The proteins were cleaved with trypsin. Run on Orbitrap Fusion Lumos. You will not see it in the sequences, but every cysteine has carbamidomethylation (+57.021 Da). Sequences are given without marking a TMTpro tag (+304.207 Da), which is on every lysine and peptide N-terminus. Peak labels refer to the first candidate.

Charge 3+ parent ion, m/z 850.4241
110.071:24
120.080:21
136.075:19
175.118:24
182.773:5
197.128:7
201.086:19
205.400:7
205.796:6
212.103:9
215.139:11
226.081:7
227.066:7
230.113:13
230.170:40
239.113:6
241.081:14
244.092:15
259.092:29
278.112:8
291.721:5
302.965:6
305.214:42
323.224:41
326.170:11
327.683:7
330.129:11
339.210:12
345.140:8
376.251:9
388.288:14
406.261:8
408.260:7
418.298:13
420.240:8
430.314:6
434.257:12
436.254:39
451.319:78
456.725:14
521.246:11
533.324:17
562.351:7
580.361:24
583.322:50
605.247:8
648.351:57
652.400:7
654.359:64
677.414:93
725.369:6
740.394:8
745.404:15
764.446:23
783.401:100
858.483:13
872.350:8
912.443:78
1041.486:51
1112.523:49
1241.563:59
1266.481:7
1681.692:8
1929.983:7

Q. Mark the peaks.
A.
451.319 y1 +K
580.361 y2 +E
677.414 y3 +P
339.210 y3(2+)
764.446 y4 +S
436.254 b1 +M
583.322 b2 +F
654.359 b3 +A
783.401 b4 +E
912.443 b5 +E
1041.486 b6 +E
1112.523 b7 +A
1241.563 b8 +E
562.351 y2-H2O
408.260 a1
197.128 internal LT-H2O
201.086 internal AE
212.103 internal TQ-H2O
215.139 internal LT
230.113 internal TQ
241.081 internal EE-H2O
244.092 internal QD
259.092 internal EE
330.129 internal AEE
345.140 internal TQD
120.080 imm F
305.214 intact tag

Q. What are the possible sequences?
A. MFAEEEAELTQDSSPEK
Probability: 99%

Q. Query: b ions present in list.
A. b1, b2, b3, b4, b5, b6, b7 and b8.

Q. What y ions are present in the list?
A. y1, y2, y3 and y4.